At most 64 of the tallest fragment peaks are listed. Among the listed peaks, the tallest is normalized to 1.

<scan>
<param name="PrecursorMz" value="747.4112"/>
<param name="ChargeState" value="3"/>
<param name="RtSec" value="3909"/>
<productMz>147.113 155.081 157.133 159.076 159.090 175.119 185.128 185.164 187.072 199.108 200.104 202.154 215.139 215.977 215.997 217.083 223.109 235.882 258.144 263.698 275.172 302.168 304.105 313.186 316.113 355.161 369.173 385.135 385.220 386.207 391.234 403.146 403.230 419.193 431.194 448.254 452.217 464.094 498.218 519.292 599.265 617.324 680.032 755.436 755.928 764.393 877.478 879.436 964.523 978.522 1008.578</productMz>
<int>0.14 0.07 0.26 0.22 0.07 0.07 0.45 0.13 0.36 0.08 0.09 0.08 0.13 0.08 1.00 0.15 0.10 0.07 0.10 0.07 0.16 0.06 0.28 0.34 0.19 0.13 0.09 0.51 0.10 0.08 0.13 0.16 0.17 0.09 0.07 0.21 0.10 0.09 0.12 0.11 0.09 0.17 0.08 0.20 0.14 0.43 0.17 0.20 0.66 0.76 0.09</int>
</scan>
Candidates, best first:
#1 IAQPSYAPARPASALNLAGPFK: 0.90
Mods: none; Theoretical neutral mass: 2239.2113 Da; Mass error: +0.2 ppm; Cleavages seen: 7 of 21; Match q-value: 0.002; Neutral mass: 2239.212 Da; Order not fixed by the main ion series: I1-A2, P4-A7, P8-L17, P20-F21
Ion assignments:
| m/z | ion |
|---|---|
| 147.113 | y1 |
| 391.234 | y3 |
| 448.254 | y4 |
| 519.292 | y5 |
| 755.436 | y15^2+ |
| 964.523 | y19^2+ |
| 185.128 | b2 |
| 313.186 | b3 |
| 157.133 | a2 |
| 419.193 | internal PSYA |

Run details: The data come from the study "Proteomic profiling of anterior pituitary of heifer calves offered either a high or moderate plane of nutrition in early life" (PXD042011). The sample derives from Bos taurus. Digest: trypsin. Recorded with HCD fragmentation (instrument: Q Exactive HF).